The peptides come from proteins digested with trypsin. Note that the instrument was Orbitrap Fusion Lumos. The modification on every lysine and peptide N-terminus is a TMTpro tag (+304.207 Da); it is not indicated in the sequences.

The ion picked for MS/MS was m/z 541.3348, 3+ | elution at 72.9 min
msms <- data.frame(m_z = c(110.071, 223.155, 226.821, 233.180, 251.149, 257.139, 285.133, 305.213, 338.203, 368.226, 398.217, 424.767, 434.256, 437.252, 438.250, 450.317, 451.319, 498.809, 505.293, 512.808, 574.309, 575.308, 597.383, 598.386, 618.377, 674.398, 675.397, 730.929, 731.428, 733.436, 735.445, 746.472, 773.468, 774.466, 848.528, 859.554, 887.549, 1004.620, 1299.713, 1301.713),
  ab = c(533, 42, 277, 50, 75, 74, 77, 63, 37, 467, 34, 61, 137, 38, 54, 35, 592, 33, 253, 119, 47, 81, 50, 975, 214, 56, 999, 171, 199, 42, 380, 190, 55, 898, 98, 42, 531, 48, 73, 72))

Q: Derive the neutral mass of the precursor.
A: 1620.983 Da, where the mass equals 3 times (m/z − 1.00728).

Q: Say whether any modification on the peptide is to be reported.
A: Modifications to report: none.

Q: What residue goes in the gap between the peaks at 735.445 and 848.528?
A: Measured gap 113.083 versus residue mass 113.084: a match to leucine or isoleucine (L/I).

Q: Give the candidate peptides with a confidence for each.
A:
1) EALGVLHFK (confidence 99%)

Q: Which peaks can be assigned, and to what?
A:
b4 675.40
y2 598.39
b5 774.47
y1 451.32
Imm-H 110.07
b6 887.55
y3²⁺ 368.23
y3 735.45
b2 505.29
b3 618.38
a5 746.47
b1 434.26
b7²⁺ 512.81
y4 848.53
internal-HF 285.13
internal-LH 251.15
internal-HF-CO 257.14
intact tag 305.21
y4²⁺ 424.77
y6 1004.62
a6 859.55
internal-LH-CO 223.16
internal-LHF 398.22